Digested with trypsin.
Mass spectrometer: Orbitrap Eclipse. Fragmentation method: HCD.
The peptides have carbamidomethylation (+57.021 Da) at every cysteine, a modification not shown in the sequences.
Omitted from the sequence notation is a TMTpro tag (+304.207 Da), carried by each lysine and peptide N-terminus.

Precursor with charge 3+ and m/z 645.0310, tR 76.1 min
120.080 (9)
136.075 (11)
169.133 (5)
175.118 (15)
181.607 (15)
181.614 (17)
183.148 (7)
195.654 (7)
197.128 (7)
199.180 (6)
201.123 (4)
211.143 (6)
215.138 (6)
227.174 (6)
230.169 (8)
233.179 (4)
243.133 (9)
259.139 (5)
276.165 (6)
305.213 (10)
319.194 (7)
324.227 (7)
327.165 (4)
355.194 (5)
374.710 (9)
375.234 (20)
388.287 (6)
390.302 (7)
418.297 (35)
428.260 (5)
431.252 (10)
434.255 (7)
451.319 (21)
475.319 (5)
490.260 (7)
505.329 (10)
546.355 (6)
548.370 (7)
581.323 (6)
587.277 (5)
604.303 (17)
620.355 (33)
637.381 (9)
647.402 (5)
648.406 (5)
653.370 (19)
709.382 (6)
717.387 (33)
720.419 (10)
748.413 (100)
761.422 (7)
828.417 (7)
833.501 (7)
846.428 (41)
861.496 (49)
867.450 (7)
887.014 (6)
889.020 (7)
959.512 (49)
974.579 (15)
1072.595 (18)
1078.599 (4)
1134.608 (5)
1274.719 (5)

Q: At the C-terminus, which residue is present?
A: The residue is arginine (R).

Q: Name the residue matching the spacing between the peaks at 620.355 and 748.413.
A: gap=128.058; residue=glutamine (Q); residue mass=128.059

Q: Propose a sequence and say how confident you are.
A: ISDQLLLEINDVTR (prob. 99%)

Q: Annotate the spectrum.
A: 175.118 y1, 199.180 internal LL-CO, 201.123 internal VT, 215.138 internal LE-CO, 227.174 internal LL, 243.133 internal LE, 259.139 y2-NH3, 276.165 y2, 305.213 tag ion, 375.234 y3, 390.302 a1, 418.297 b1, 490.260 y4, 505.329 b2, 587.277 y5-NH3, 604.303 y5, 620.355 b3, 717.387 y6, 720.419 a4, 748.413 b4, 828.417 y7-H2O, 833.501 a5, 846.428 y7, 861.496 b5, 959.512 y8, 974.579 b6, 1072.595 y9

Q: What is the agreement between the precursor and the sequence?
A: Calculated m/z 645.0357 implies an error of -7.3 ppm.